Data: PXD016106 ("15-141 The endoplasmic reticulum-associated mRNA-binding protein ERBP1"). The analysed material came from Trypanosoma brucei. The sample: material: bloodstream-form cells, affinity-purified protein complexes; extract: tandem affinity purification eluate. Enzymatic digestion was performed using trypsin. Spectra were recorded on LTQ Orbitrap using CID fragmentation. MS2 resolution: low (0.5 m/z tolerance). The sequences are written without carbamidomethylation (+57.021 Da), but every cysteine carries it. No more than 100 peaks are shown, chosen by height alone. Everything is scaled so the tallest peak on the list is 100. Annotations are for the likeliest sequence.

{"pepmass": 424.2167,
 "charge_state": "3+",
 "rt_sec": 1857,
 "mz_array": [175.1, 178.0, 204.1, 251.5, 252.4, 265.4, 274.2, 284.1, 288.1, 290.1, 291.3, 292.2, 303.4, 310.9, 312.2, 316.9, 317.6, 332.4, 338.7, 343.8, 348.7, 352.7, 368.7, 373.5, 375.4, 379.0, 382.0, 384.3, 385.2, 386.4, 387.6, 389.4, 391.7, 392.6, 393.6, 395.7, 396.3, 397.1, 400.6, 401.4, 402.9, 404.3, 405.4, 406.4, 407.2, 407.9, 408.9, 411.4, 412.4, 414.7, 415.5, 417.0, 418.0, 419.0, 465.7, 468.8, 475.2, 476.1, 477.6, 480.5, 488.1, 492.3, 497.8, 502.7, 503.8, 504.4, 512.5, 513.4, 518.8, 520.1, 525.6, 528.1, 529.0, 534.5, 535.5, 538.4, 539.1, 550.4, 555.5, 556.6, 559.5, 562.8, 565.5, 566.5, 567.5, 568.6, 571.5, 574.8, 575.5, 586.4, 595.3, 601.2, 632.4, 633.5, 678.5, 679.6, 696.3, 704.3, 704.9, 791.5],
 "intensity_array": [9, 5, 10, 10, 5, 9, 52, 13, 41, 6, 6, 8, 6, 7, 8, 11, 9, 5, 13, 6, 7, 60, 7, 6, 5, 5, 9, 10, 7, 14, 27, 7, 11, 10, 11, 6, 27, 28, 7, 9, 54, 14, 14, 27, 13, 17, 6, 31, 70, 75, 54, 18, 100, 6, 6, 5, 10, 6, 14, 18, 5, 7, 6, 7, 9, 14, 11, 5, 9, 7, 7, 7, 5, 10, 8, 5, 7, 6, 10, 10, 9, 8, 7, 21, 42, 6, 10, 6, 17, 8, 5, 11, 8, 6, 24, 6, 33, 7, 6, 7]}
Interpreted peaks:
* 288.1 = b5++
* 352.7 = b6++
* 384.3 = y7++
* 396.3 = b7++
* 480.5 = y4
* 504.4 = b4
* 534.5 = b9++
* 567.5 = y5
* 568.6 = y5 M+1
* 575.5 = b5
* 791.5 = b7
Candidates, best first:
  M(+15.99)KEVAESYLGK (99%)
Calculated mass: 1269.6275 Da; Precursor mass error: +0.6 ppm; Matched intensity: 17%; Bonds covered: 5 of 10; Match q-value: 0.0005; Species: Trypanosoma brucei; Residues the ladder does not order: M1-V4, Y8-L9, G10-K11